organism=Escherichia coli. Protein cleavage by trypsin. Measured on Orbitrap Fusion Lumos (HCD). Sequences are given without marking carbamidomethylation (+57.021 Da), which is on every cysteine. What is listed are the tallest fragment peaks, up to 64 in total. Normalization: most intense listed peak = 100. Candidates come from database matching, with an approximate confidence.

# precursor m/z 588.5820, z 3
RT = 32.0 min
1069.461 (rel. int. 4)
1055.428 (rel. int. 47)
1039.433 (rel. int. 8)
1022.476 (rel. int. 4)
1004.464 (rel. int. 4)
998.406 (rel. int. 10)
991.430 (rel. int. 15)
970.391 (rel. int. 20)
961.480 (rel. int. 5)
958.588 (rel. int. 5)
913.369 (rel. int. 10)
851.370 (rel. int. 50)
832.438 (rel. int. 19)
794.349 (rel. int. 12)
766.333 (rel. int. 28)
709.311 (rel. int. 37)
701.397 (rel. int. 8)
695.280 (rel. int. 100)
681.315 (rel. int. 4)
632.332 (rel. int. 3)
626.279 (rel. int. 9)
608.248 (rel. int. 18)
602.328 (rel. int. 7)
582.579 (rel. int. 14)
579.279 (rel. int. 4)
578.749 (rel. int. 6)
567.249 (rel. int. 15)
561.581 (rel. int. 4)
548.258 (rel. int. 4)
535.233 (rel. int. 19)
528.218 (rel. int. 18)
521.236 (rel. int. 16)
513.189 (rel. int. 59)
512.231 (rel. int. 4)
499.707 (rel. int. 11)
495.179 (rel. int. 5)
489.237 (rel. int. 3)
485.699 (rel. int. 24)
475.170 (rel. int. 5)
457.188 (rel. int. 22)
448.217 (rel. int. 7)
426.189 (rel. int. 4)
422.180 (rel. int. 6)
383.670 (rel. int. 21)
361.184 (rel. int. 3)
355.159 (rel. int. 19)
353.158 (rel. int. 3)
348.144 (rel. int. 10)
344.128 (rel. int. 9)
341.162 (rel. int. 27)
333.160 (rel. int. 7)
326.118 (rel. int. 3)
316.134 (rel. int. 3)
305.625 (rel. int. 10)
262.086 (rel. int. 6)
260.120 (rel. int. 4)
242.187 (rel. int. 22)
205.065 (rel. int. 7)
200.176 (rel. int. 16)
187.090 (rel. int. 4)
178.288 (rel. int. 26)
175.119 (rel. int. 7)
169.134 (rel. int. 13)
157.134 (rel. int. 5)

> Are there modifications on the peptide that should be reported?
The answer is yes: oxidation on M9.

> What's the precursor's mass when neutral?
A neutral mass of 1762.724 Da follows from (m/z − 1.00728) × 3.

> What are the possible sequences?
HGASCPVGM[+15.9949]GVSCSADR
Match confidence: 0.99

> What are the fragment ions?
{"175.119": "y1", "205.065": "GM[+15.9949] internal", "262.086": "GM[+15.9949]G internal", "305.625": "b6^2", "348.144": "y6^2", "353.158": "b4", "355.159": "b7^2", "361.184": "y3", "383.670": "b8^2", "426.189": "y8^2", "448.217": "y4", "457.188": "b9^2", "485.699": "b10^2", "495.179": "b5-18", "499.707": "y9^2", "513.189": "b5", "528.218": "y10^2", "535.233": "b11^2", "567.249": "precursor-64^3", "578.749": "b12^2", "582.579": "precursor-18^3", "608.248": "y5", "626.279": "y12^2", "681.315": "a7", "695.280": "y6", "709.311": "b7", "766.333": "b8", "794.349": "y7", "851.370": "y8", "913.369": "b9", "970.391": "b10", "991.430": "y10-64", "998.406": "y9", "1055.428": "y10", "1069.461": "b11"}

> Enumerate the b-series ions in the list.
b4, b5, b6, b7, b8, b9, b10, b11 and b12.